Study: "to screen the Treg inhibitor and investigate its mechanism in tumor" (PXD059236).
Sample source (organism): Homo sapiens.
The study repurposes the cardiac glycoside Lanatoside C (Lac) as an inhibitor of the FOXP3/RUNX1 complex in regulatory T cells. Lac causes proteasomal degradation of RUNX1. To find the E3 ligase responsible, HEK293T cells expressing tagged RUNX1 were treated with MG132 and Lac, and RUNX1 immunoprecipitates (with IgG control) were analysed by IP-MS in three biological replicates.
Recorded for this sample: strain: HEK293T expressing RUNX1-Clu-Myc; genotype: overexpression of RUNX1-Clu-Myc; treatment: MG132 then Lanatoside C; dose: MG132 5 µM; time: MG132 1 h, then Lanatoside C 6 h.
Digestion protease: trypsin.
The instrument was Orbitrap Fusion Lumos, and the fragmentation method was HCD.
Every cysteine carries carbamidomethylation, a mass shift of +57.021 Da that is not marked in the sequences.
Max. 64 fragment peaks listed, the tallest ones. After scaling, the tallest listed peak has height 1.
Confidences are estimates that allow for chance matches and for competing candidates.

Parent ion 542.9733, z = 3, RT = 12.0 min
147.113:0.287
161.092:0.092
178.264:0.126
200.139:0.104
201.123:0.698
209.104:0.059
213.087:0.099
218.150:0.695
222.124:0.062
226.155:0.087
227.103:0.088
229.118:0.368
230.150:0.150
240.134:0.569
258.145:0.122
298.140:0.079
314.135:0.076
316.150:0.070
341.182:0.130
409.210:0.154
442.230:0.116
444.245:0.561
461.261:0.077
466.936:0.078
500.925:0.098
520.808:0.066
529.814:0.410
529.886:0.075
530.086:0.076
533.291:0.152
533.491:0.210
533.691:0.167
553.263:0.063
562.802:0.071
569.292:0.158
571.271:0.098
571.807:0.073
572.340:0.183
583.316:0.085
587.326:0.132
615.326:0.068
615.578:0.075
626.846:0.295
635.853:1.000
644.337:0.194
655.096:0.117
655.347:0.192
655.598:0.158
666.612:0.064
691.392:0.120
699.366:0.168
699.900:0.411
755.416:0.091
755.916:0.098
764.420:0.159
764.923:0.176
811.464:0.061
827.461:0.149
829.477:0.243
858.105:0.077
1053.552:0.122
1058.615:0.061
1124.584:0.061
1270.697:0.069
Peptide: VEKPDTKEKKPEAK, 0.99
Modifications: none
Chemical formula: C71H123N19O24
Monoisotopic mass: 1625.8988 Da
Error: -0.5 ppm
Cleavages seen: 10 of 13
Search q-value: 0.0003
Organism: Homo sapiens
Order not shown by the fragments: T6-K7, E8-K9, P11-E12
Fragment annotation: y1 (147.11) | y2 (218.15) | y4 (444.25) | y5 (572.34) | y7 (829.48) | y9 (1058.62) | y9^2 (529.81) | y10^2 (587.33) | y11 (1270.70) | y11^2 (635.85) | y12^2 (699.90) | y12^3 (466.94) | y13^2 (764.42) | b2 (229.12) | b5 (569.29) | y2-H2O (200.14) | y7-H2O (811.46) | y9-H2O^2 (520.81) | y11-H2O^2 (626.85) | y12-NH3^2 (691.39) | y13-H2O^2 (755.42) | y13-NH3^2 (755.92) | a2 (201.12) | PD internal (213.09) | KP internal (226.16) | PE internal (227.10) | TK internal (230.15) | EK-H2O internal (240.13) | EK internal (258.15) | PEA internal (298.14) | PDT internal (314.14) | KPD internal (341.18) | KPDT internal (442.23) | PDTKE internal (571.27) | PDTKEK internal (699.37) | y13^2 isotope (764.92)